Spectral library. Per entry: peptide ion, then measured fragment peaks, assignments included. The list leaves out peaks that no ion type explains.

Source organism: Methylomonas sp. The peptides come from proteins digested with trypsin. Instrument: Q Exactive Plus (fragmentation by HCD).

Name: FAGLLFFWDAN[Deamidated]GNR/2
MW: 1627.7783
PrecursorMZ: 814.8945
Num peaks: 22
120.081 75 imm. F
159.092 9 imm. W
175.119 28 y1
191.118 26 a2
219.113 49 b2
227.176 9 int LL
233.165 12 int LF-CO
242.150 29 int AGL
261.158 19 int LF
276.134 100 b3
284.197 18 int GLL
346.183 87 y3
355.234 24 int AGLL
361.223 45 a4
389.217 27 b4
461.211 19 y4
532.247 56 y5
647.275 17 y6
833.356 36 y7
980.424 47 y8
1127.494 56 y9
1240.579 26 y10
Probability: 0.98

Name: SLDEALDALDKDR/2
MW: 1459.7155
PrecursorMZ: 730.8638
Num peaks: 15
173.129 100 a2
175.119 40 y1
201.123 22 b2
217.082 24 int DE-CO
245.077 30 int DE
316.114 23 int DEA
418.240 32 y3
533.268 15 y4
630.809 15 y11++
646.352 12 y5
717.388 44 y6
832.416 48 y7
945.501 27 y8
1016.539 42 y9
1260.608 41 y11
Probability: 0.99

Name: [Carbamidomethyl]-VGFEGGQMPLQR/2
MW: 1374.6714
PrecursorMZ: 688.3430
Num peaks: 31
101.072 3 imm. Q
120.081 22 imm. F
129.102 100 a1
175.119 13 y1
177.103 5 int GF-CO
186.089 2 int GQ
186.124 15 a2
205.097 3 int GF
214.119 66 b2
243.109 3 int GGQ
249.123 5 int FE-CO
277.119 5 int FE
286.151 4 y2-NH3
303.177 4 y2
334.140 4 int GFE
339.203 4 int PLQ
361.187 9 b3
490.229 4 b4
496.288 11 y4-NH3
513.315 33 y4
644.355 13 y5
732.332 3 b7
772.414 5 y6
829.435 13 y7
869.429 3 y8-NH3
886.457 50 y8
997.491 5 y9-H2O
998.480 3 y9-NH3
1015.499 29 y9
1162.569 19 y10
1219.591 30 y11
Probability: 0.85